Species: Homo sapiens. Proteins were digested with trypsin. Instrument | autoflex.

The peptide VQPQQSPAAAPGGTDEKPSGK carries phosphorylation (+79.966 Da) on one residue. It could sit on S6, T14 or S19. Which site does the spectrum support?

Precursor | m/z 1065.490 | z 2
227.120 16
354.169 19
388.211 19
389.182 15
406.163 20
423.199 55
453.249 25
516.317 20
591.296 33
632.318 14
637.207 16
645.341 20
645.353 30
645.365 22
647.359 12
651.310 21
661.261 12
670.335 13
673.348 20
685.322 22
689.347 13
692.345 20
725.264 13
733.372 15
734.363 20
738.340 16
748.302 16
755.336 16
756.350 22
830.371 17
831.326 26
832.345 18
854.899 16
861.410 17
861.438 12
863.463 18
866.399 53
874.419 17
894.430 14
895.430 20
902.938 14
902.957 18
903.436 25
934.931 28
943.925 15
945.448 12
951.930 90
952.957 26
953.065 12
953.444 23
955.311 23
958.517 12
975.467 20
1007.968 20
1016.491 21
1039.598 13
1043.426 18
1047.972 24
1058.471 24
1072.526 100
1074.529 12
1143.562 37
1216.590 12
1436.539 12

The site is S6, and the peptide is written VQPQQS[Phospho]PAAAPGGTDEKPSGK. Evidence: b10 at 1058.471, y11 at 1072.526 and y12 at 1143.562. Fits S6. Does not fit T14. What is seen for y6 at 645.353, y11 at 1072.526 and y12 at 1143.562 fits S6 and does not fit S19.

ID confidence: firm
Assigned peaks:
388.21 y4
516.32 y5
645.35 y6
861.44 y8
975.47 y10
1072.53 y11
1143.56 y12
951.93 y19^2+
453.25 b4
748.30 b6
1058.47 b10
830.37 y17-18^2+
902.94 y19-98^2+
1016.49 prec-98^2+
903.44 y19-98^2+ M+1